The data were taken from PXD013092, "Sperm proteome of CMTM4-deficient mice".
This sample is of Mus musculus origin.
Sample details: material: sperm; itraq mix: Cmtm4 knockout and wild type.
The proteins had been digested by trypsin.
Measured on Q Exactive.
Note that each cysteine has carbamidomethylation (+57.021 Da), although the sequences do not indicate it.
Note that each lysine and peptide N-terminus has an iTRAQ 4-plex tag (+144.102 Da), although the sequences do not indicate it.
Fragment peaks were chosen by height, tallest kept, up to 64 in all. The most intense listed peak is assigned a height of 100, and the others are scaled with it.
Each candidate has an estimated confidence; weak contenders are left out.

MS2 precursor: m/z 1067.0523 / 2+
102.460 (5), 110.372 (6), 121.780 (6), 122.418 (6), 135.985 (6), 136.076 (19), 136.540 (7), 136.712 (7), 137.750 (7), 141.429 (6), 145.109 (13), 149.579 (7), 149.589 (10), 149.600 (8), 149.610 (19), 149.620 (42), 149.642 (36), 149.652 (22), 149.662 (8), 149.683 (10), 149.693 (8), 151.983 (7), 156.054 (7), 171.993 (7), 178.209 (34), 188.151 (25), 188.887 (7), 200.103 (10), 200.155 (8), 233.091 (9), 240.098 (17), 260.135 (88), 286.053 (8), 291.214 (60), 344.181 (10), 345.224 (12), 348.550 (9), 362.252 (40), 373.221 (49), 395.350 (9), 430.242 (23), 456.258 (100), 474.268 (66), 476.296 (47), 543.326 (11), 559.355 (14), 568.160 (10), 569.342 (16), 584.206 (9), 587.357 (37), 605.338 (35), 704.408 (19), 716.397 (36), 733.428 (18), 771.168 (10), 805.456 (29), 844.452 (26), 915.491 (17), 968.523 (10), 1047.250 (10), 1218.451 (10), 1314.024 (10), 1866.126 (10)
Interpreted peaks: 291.214 [y1 +K]; 362.252 [y2 +A]; 476.296 [y3 +N]; 605.338 [y4 +E]; 704.408 [y5 +V]; 805.456 [y6 +T]; 968.523 [y7 +Y]; 260.135 [b1 +D]; 373.221 [b2 +L]; 474.268 [b3 +T]; 587.357 [b4 +L]; 716.397 [b5 +E]; 844.452 [b6 +Q]; 915.491 [b7 +A]; 456.258 [b3-H2O]; 569.342 [b4-H2O]; 345.224 [a2]; 559.355 [a4]; 200.103 [int(QA)]; 344.181 [int(TLE)]; 136.076 [imm. Y]; 145.109 [whole tag]
Proposed peptide: DLTLEQAYSYTVENAK
Reliability: 99%
Lower-ranked matches: -
PTMs: only the fixed ones
Formula: C89[13C]6H149N21[15N]2O32
Precursor mass error: +0.9 ppm
Backbone bonds with an ion: 14 of 15
Order taken from the database: Y8-S9